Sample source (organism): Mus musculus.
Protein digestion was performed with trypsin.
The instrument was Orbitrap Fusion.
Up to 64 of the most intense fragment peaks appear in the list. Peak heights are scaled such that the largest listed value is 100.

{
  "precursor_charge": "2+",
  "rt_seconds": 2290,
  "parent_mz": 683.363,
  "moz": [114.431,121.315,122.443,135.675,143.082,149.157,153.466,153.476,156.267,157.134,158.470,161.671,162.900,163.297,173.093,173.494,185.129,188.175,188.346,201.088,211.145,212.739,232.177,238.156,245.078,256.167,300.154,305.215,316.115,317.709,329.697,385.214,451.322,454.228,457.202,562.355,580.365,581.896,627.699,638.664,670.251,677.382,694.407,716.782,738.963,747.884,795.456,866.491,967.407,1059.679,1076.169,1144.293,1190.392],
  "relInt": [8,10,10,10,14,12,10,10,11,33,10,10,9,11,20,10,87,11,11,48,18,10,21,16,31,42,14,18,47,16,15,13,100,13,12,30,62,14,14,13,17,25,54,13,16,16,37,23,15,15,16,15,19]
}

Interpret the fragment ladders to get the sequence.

The precursor ion (m/z 683.363, charge 2+) has a neutral mass of 1364.711 Da.

Series: y; read from: C-terminus; start: water plus a proton (19.018):
y1 451.322: +432.304 = K(+304.21)
y2 580.365: +129.043 = E
y3 694.407: +114.042 = N
y4 795.456: +101.049 = T
y5 866.491: +71.035 = A
Between the last y ion and the whole peptide (MH+): 499.23 = a stretch of undetermined residues

The b ions, taken from the N-terminus, build up from a proton (1.007):
b2 185.129: +184.122 = tentatively A + L/I, order unknown
b3 256.167: +71.038 = A
b4 385.214: +129.047 = E

Across the two ladders, b 385.214 to the complement of y 866.491: 115.02 = D

That gives (184.122 Da)AEDATNEK(tmtpro); these steps do not settle the rest.

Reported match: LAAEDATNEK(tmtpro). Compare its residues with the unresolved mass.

- LA: calculated 184.121, observed 184.122
The whole peptide comes to 1364.711 Da, against 1364.711 measured.

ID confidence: 99%
What each peak is:
143.082 internal-AA
157.134 a2
173.093 internal-AT
185.129 b2
201.088 internal-AE
238.156 b3-H2O
245.078 internal-ED
256.167 b3
305.215 intact tag
316.115 internal-AED
385.214 b4
451.322 y1
562.355 y2-H2O
580.365 y2
677.382 y3-NH3
694.407 y3
795.456 y4
866.491 y5